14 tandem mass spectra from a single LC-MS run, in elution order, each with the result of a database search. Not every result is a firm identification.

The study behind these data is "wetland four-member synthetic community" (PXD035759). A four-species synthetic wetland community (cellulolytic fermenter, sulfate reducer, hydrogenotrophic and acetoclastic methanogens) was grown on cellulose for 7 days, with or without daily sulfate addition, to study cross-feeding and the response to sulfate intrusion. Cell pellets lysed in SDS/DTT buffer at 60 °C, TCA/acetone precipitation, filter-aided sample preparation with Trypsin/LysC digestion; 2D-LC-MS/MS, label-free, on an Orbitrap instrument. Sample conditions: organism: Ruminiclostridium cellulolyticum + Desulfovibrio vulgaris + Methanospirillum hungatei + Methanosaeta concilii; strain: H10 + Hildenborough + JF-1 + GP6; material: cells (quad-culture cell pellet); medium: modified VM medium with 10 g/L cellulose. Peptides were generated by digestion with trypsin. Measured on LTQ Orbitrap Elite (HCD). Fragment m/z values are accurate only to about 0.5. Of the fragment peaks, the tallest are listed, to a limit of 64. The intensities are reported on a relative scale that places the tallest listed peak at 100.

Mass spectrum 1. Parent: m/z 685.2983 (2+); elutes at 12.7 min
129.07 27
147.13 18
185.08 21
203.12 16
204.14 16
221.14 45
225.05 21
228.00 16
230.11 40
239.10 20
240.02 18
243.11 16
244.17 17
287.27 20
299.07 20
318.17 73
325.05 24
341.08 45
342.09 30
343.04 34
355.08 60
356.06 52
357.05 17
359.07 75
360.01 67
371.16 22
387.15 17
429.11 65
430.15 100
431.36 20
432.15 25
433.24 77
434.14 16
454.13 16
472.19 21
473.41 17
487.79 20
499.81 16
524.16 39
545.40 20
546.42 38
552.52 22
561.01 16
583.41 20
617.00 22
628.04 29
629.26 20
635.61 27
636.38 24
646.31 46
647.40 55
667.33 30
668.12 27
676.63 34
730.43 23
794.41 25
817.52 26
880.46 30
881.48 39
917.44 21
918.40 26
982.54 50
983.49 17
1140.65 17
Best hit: DNGTTSM[Oxidation]TLN[Deamidated]GGGK (very strong)
PTMs: oxidation on M7 and deamidation on N10; Bond coverage: 12 of 13; From protein: Endo-1,4-beta-xylanase (Ccel_0750, B8I7X1); Protein positions: 48-61; Residues the ladder does not order: none
Peak identities: 129.07 [y1-H2O]; 147.13 [y1]; 204.14 [y2]; 230.11 [b2]; 243.11 [y3-H2O]; 244.17 [y3-NH3]; 287.27 [b3]; 318.17 [y4]; 371.16 [b4-NH3]; 433.24 [y5]; 434.14 [y5 M+1]; 472.19 [b5-NH3]; 546.42 [y6]; 628.04 [y13++]; 647.40 [y7]; 676.63 [p-H2O++]; 794.41 [y8]; 881.48 [y9]; 982.54 [y10]; 983.49 [y10 M+1]; 1140.65 [y12]

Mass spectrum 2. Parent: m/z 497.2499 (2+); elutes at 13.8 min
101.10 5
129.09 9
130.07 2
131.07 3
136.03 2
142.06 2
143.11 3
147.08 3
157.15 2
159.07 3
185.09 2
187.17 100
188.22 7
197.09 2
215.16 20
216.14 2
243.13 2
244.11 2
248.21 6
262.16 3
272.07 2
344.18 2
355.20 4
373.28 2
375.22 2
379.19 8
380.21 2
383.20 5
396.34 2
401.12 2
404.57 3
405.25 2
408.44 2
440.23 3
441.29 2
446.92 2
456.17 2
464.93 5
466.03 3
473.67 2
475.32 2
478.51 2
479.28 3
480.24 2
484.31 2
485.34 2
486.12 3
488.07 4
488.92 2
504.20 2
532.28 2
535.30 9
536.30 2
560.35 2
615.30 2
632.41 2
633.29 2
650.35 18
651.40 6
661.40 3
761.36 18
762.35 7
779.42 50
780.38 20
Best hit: TIEN[Deamidated]GVMTK (strong)
PTMs: deamidation on N4; Bond coverage: 6 of 8; From protein: Isocitrate dehydrogenase [NADP] (Ccel_2576, B8I6R2); Protein positions: 363-371; Residues the ladder does not order: T1-I2, G5-V6
Peak identities: 129.09 [y1-H2O]; 147.08 [y1]; 187.17 [a2]; 215.16 [b2]; 248.21 [y2]; 379.19 [y3]; 380.21 [y3 M+1]; 535.30 [y5]; 536.30 [y5 M+1]; 615.30 [b6]; 632.41 [y6-H2O]; 650.35 [y6]; 651.40 [y6 M+1]; 761.36 [y7-H2O]; 779.42 [y7]; 780.38 [y7 M+1]

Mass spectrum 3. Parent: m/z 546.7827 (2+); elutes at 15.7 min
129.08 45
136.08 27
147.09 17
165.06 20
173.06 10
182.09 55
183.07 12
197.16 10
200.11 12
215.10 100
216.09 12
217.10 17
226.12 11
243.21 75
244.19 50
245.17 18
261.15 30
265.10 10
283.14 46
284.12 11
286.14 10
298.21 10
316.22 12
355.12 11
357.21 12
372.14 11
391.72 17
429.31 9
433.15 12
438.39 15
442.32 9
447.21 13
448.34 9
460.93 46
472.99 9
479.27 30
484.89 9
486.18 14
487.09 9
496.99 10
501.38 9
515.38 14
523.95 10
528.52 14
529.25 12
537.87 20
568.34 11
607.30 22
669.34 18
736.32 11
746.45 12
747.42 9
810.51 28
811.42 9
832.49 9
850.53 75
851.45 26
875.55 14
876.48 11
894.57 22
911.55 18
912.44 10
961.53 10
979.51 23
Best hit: LENEKPVTY (very strong)
PTMs: none; Bond coverage: 7 of 8; From protein: Propeptide PepSY amd peptidase M4 (Ccel_1339, B8I195); Protein positions: 219-227; Cleavage: one end was not made by the enzyme; Residues the ladder does not order: P6-V7
Peak identities: 136.08 [imm(Y)]; 182.09 [y1]; 215.10 [a2]; 243.21 [b2]; 265.10 [y2-H2O]; 283.14 [y2]; 357.21 [b3]; 479.27 [y4]; 486.18 [b4]; 537.87 [p-H2O++]; 607.30 [y5]; 736.32 [y6]; 810.51 [b7]; 811.42 [b7 M+1]; 832.49 [y7-H2O]; 850.53 [y7]; 851.45 [y7 M+1]; 911.55 [b8]; 912.44 [b8 M+1]; 961.53 [y8-H2O]; 979.51 [y8]

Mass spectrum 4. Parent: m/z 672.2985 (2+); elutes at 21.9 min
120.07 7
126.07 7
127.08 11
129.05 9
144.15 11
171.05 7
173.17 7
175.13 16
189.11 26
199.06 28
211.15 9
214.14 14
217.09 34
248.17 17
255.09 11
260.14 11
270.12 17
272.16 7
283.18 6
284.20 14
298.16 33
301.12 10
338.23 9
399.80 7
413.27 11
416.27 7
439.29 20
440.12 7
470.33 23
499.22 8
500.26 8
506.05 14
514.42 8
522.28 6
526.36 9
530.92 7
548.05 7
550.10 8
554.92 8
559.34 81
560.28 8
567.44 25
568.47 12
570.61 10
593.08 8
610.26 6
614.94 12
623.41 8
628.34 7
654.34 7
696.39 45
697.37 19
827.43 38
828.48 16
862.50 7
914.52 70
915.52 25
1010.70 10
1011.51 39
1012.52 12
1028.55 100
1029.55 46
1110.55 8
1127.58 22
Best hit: DTVNSMEQTYR (very strong)
PTMs: none; Bond coverage: 10 of 10; From protein: Glycoside hydrolase family 18 (Ccel_1550, B8I276); Protein positions: 27-37; Cleavage: one end was not made by the enzyme; Residues the ladder does not order: none
Peak identities: 175.13 [y1]; 189.11 [a2]; 199.06 [b2-H2O]; 217.09 [b2]; 298.16 [b3-H2O]; 338.23 [y2]; 413.27 [b4-NH3]; 439.29 [y3]; 440.12 [y3 M+1]; 499.22 [b5-H2O]; 500.26 [b5-NH3]; 567.44 [y4]; 568.47 [y4 M+1]; 614.94 [y10++]; 696.39 [y5]; 697.37 [y5 M+1]; 827.43 [y6]; 828.48 [y6 M+1]; 914.52 [y7]; 915.52 [y7 M+1]; 1011.51 [y8-NH3]; 1012.52 [y8-NH3 M+1]; 1028.55 [y8]; 1029.55 [y8 M+1]; 1110.55 [y9-NH3]; 1127.58 [y9]

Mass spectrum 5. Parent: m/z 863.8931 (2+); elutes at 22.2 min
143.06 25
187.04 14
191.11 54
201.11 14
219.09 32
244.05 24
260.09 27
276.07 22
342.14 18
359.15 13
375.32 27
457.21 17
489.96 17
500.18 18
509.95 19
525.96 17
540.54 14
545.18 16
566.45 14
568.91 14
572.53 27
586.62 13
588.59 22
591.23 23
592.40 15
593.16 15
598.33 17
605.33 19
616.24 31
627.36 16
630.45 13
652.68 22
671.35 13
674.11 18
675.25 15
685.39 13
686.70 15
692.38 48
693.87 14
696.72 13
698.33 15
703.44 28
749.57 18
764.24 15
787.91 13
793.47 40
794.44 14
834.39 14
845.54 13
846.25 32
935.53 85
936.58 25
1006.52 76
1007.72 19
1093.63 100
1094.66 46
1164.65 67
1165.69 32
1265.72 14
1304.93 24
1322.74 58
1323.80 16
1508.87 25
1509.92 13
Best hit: SMGEGTASAAATTTN[Deamidated]DIK (very strong)
PTMs: deamidation on N15; Bond coverage: 12 of 17; From protein: cellulase (Ccel_1655, B8I2L3); Protein positions: 33-50; Residues the ladder does not order: S1-M2, T14-N15, D16-K18
Peak identities: 191.11 [a2]; 201.11 [b2-H2O]; 219.09 [b2]; 276.07 [b3]; 375.32 [y3]; 545.18 [b6-H2O]; 591.23 [y5]; 616.24 [b7-H2O]; 692.38 [y6]; 703.44 [b8-H2O]; 793.47 [y7]; 794.44 [y7 M+1]; 935.53 [y9]; 936.58 [y9 M+1]; 1006.52 [y10]; 1007.72 [y10 M+1]; 1093.63 [y11]; 1094.66 [y11 M+1]; 1164.65 [y12]; 1165.69 [y12 M+1]; 1265.72 [y13]; 1322.74 [y14]; 1323.80 [y14 M+1]; 1508.87 [y16]; 1509.92 [y16 M+1]

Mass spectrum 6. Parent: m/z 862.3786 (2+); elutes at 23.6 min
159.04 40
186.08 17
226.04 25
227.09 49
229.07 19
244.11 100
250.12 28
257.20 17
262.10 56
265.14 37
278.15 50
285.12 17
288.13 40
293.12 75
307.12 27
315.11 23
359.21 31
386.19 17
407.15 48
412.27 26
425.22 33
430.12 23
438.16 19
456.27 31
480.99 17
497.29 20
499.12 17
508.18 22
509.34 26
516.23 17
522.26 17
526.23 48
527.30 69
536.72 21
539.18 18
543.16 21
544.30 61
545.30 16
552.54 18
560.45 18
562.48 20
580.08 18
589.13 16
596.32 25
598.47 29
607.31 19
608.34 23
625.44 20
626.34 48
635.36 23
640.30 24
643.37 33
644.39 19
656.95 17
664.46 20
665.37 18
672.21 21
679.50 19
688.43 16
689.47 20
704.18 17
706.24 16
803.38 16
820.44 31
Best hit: SAEANAVNNNSLNYEN (very strong)
PTMs: none; Bond coverage: 8 of 15; From protein: Large ribosomal subunit protein uL22 (rplV, B8I7Y4); Protein positions: 100-115; Cleavage: one end was not made by the enzyme; Residues the ladder does not order: S1-A2, N5-A6, N8-L12, E15-N16
Peak identities: 159.04 [b2]; 262.10 [y2]; 288.13 [b3]; 359.21 [b4]; 425.22 [y3]; 456.27 [b5-NH3]; 516.23 [a6]; 522.26 [y4-NH3]; 526.23 [b6-H2O]; 527.30 [b6-NH3]; 539.18 [y4]; 544.30 [b6]; 545.30 [b6 M+1]; 626.34 [b7-NH3]; 635.36 [y5-NH3]; 643.37 [b7]

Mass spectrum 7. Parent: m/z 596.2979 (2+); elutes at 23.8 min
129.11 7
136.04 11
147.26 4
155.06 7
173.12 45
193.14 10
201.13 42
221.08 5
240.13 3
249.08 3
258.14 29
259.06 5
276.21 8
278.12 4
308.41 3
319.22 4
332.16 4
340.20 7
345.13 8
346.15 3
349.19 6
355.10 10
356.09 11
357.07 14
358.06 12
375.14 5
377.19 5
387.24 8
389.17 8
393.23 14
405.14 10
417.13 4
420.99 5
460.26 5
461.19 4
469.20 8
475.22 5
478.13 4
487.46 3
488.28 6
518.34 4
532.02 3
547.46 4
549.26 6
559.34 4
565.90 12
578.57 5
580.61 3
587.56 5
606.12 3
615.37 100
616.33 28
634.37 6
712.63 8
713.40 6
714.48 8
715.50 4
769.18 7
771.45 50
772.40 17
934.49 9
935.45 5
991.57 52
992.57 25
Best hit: AQ[Deamidated]GYGVPLEEK (moderate); alternatively AQ[Deamidated]GYGVPIEEK (very weak)
These differ only by I and L, which have the same mass.
Peak identities under the best match: 129.11 [y1-H2O]; 136.04 [imm(Y)]; 147.26 [y1]; 173.12 [a2]; 201.13 [b2]; 240.13 [b3-H2O]; 258.14 [b3]; 276.21 [y2]; 387.24 [y3-H2O]; 393.23 [a4]; 405.14 [y3]; 460.26 [b5-H2O]; 478.13 [b5]; 518.34 [y4]; 549.26 [a6]; 559.34 [b6-H2O]; 615.37 [y5]; 616.33 [y5 M+1]; 714.48 [y6]; 715.50 [y6 M+1]; 771.45 [y7]; 772.40 [y7 M+1]; 934.49 [y8]; 935.45 [y8 M+1]; 991.57 [y9]; 992.57 [y9 M+1]

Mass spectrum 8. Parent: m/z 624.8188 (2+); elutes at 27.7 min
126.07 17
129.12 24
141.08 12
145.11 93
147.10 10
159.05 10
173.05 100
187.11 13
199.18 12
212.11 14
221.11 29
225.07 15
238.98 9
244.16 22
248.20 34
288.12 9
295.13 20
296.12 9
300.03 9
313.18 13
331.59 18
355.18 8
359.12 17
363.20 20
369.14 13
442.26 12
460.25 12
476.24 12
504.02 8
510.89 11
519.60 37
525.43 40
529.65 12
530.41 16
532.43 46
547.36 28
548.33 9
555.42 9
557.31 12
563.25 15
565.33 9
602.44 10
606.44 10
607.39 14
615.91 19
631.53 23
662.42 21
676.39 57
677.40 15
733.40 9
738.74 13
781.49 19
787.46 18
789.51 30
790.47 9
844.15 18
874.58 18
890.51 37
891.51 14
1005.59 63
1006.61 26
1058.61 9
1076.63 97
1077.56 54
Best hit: TAADTIEALN[Deamidated]TK (very strong)
PTMs: deamidation on N10; Bond coverage: 10 of 11; From protein: Methyl-accepting chemotaxis sensory transducer (Ccel_3226, B8I0W0); Protein positions: 511-522; Residues the ladder does not order: T1-A2
Peak identities: 129.12 [y1-H2O]; 145.11 [a2]; 147.10 [y1]; 173.05 [b2]; 244.16 [b3]; 248.20 [y2]; 359.12 [b4]; 363.20 [y3]; 442.26 [b5-H2O]; 460.25 [b5]; 476.24 [y4]; 547.36 [y5]; 548.33 [y5 M+1]; 615.91 [p-H2O++]; 676.39 [y6]; 677.40 [y6 M+1]; 789.51 [y7]; 790.47 [y7 M+1]; 890.51 [y8]; 891.51 [y8 M+1]; 1005.59 [y9]; 1006.61 [y9 M+1]; 1058.61 [y10-H2O]; 1076.63 [y10]; 1077.56 [y10 M+1]

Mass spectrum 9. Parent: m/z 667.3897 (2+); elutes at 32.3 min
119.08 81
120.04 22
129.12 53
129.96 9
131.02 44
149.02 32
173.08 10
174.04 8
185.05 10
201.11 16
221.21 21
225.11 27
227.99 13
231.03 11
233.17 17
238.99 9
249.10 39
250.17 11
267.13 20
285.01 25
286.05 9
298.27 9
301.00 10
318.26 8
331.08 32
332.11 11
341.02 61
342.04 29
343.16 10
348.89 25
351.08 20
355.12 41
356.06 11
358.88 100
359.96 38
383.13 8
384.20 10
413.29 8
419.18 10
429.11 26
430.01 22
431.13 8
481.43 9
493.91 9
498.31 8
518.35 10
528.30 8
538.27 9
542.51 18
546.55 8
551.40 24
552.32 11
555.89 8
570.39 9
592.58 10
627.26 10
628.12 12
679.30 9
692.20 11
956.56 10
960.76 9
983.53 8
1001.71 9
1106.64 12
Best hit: VKKPVITSFTVD (weak)
Peak identities: 227.99 [b2]; 233.17 [y2]; 983.53 [b9-NH3]; 1106.64 [y10]

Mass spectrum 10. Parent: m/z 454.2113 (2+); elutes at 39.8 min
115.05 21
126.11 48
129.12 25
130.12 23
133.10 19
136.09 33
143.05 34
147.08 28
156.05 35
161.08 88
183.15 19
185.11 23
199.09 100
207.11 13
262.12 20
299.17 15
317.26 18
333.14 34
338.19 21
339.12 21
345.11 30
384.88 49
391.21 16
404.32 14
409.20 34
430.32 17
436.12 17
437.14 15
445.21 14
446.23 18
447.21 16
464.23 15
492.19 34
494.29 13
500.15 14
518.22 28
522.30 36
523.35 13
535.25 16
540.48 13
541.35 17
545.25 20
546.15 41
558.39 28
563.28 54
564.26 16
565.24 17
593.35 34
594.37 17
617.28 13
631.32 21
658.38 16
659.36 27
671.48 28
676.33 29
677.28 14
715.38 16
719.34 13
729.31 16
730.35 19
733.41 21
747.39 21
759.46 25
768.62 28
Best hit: NDN[Deamidated]FALAAA (very weak); alternatively N[Deamidated]DNFALAAA (very weak)
These differ only in where the modification sits.
Peak identities under the best match: 143.05 [y2-H2O]; 161.08 [y2]; 345.11 [b3]; 445.21 [p-H2O++]; 492.19 [b4]; 545.25 [b5-H2O]; 546.15 [b5-NH3]; 563.28 [y6]; 564.26 [y6 M+1]; 658.38 [b6-H2O]; 676.33 [b6]; 677.28 [b6 M+1]; 729.31 [b7-H2O]; 730.35 [b7-NH3]; 747.39 [b7]

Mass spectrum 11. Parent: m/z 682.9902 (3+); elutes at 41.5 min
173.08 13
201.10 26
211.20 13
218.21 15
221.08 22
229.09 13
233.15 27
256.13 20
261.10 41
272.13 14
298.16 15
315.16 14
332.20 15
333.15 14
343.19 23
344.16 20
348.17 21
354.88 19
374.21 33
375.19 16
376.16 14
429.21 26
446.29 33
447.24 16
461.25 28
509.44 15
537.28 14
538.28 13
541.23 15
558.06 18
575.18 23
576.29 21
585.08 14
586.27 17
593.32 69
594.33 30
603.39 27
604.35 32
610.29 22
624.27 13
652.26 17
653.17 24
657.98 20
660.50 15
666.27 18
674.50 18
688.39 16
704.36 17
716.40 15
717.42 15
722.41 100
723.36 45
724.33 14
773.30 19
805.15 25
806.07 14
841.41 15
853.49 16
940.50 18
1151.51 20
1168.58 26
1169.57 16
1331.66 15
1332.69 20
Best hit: AAISPYIYGGNW[Dioxidation]EFNNAK (strong)
PTMs: dioxidation on W12; Bond coverage: 11 of 17; From protein: cellulase (Ccel_0429, B8I5Z5); Protein positions: 49-66; Residues the ladder does not order: A1-I3, P5-Y6, G9-N11, A17-K18
Peak identities: 218.21 [y2]; 256.13 [b3]; 332.20 [y3]; 343.19 [b4]; 429.21 [y4-NH3]; 446.29 [y4]; 585.08 [y10++]; 593.32 [y5]; 594.33 [y5 M+1]; 603.39 [b6]; 666.27 [y11++]; 704.36 [y6-H2O]; 716.40 [b7]; 722.41 [y6]; 723.36 [y6 M+1]; 940.50 [y7]; 1151.51 [y10-NH3]; 1168.58 [y10]; 1169.57 [y10 M+1]; 1331.66 [y11]

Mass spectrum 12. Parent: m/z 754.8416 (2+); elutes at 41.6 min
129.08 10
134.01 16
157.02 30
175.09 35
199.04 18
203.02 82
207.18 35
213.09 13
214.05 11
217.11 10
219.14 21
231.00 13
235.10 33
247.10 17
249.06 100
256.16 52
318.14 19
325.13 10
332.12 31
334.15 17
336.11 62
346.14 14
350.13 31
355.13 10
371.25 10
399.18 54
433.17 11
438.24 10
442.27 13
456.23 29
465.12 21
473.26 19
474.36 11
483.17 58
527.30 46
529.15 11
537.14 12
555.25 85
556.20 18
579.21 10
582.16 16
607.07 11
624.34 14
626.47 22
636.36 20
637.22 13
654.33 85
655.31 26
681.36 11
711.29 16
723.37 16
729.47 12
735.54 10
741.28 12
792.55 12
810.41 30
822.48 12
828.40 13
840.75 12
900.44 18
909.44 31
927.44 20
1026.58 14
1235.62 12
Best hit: SSVPDGEGVVVFSDD (very strong)
PTMs: none; Bond coverage: 9 of 14; From protein: Uncharacterized protein (Ccel_0254, B8I561); Protein positions: 171-185; Cleavage: one end was not made by the enzyme; Residues the ladder does not order: D5-V9
Peak identities: 134.01 [y1]; 157.02 [b2-H2O]; 175.09 [b2]; 249.06 [y2]; 256.16 [b3-H2O]; 318.14 [y3-H2O]; 336.11 [y3]; 371.25 [b4]; 465.12 [y4-H2O]; 483.17 [y4]; 582.16 [y5]; 654.33 [b7-H2O]; 655.31 [b7-H2O M+1]; 681.36 [y6]; 711.29 [b8-H2O]; 810.41 [b9-H2O]; 828.40 [b9]; 909.44 [b10-H2O]; 927.44 [b10]; 1026.58 [b11]; 1235.62 [y12]

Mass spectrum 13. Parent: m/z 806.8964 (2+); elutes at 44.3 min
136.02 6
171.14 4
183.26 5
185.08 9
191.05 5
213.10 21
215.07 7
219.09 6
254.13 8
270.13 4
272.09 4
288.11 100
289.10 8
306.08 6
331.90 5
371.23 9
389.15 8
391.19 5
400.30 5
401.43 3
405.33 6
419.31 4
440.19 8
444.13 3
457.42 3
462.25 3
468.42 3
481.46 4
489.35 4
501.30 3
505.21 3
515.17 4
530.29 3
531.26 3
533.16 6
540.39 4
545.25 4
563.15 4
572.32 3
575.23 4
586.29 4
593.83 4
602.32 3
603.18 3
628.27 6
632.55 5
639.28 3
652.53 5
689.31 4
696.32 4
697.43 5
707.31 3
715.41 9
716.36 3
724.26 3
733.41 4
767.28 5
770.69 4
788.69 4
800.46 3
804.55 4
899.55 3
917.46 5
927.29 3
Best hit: ISAFVGGTLAYGSTPDG (very strong)
PTMs: none; Bond coverage: 10 of 16; From protein: Cellulosome anchoring protein cohesin region (Ccel_0728, B8I7V0); Protein positions: 173-189; Cleavage: one end was not made by the enzyme; Residues the ladder does not order: I1-A3, V5-G6, G7-T8, G12-S13, D16-G17
Peak identities: 136.02 [imm(Y)]; 191.05 [y2]; 254.13 [b3-H2O]; 270.13 [y3-H2O]; 272.09 [b3]; 288.11 [y3]; 371.23 [y4-H2O]; 389.15 [y4]; 391.19 [a4]; 419.31 [b4]; 515.17 [y6-H2O]; 533.16 [y6]; 575.23 [b6]; 696.32 [y7]; 715.41 [b8-H2O]; 716.36 [b8-H2O M+1]; 733.41 [b8]; 767.28 [y8]; 899.55 [b10-H2O]; 917.46 [b10]

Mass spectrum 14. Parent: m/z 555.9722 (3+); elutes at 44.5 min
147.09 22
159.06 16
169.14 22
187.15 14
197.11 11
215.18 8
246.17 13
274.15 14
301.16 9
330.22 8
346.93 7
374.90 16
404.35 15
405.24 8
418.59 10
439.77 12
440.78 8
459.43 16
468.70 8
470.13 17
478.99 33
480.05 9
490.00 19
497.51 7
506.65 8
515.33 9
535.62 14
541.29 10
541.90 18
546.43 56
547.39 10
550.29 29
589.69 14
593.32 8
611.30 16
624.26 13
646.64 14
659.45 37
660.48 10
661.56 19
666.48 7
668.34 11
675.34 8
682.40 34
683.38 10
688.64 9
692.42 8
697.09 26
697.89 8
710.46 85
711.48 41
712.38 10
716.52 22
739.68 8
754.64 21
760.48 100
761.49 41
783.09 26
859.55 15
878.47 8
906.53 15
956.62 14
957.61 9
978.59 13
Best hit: unidentified